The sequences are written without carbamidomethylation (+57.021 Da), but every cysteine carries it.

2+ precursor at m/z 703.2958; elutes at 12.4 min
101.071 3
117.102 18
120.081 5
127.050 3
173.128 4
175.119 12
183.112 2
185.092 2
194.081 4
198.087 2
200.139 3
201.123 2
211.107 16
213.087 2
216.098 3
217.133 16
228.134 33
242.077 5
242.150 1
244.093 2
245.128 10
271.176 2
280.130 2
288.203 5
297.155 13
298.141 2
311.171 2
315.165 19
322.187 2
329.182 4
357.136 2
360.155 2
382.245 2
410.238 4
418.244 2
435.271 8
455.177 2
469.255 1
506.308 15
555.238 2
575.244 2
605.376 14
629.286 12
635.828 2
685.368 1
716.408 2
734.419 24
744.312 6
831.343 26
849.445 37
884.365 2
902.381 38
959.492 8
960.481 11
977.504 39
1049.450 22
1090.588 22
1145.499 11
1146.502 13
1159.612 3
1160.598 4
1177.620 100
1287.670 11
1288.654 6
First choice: GSDPFASDCFFR
Chance of being right: 99%
Alternatives: none found
Elemental formula: C62H84N16O20S
Bonds covered: 9 of 11
Residues whose order the peaks leave open: G1-D3
Annotation: 175.119 y1, 322.187 y2, 469.255 y3, 629.286 y4, 744.312 y5, 831.343 y6, 902.381 y7, 1049.450 y8, 1146.502 y9, 357.136 b4, 575.244 b6, 884.365 y7-18, 127.050 b2-18, 242.077 b3-18, 360.155 int. DPF, 455.177 int. CFF, 120.081 imm. F

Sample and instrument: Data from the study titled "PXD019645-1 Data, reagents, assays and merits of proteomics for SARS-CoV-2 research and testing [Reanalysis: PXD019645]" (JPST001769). Protease used: trypsin. Source instrument: Orbitrap Fusion Lumos.